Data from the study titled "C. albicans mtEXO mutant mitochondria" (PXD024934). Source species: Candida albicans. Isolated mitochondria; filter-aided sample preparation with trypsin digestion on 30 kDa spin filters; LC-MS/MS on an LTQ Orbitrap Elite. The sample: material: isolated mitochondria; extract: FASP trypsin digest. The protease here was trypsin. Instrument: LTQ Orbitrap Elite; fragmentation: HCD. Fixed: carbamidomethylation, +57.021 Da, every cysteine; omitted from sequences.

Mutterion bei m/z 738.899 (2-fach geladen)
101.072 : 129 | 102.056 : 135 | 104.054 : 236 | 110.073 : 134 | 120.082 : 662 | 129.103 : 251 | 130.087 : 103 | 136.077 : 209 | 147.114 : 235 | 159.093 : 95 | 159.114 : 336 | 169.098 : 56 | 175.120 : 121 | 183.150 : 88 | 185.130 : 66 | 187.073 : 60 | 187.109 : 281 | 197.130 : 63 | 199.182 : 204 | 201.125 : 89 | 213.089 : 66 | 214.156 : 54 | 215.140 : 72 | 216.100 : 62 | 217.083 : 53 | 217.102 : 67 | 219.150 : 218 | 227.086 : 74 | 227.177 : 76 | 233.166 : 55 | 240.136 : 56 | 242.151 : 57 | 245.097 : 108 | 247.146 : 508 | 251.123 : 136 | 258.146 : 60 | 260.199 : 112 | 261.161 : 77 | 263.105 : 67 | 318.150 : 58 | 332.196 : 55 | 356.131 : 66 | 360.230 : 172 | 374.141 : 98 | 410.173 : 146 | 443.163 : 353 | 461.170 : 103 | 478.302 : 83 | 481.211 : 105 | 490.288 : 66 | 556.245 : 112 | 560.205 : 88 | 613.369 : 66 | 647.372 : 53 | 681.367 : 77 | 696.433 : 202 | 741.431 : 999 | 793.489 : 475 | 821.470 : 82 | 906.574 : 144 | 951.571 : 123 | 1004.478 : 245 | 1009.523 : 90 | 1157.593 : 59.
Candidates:
- VFLLPDTMDIQGK [90%]
PTMs: none; Chemical formula: C67H109N15O20S; Backbone bonds with an ion: 5 of 12; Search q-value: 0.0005; From protein: Vacuolar protein sorting-associated protein (VPS13, A0A1D8PMH5); Residues whose order the peaks leave open: V1-F2, P5-I10, Q11-G12
Peaks accounted for: 101.072 (immonium Q); 104.054 (immonium M); 120.082 (immonium F); 129.103 (y1-18); 130.087 (y1-17); 147.114 (y1); 187.109 (y2-17); 219.150 (a2); 247.146 (b2); 332.196 (y3); 360.230 (b3); 560.205 (PDTMD internal); 1004.478 (y9)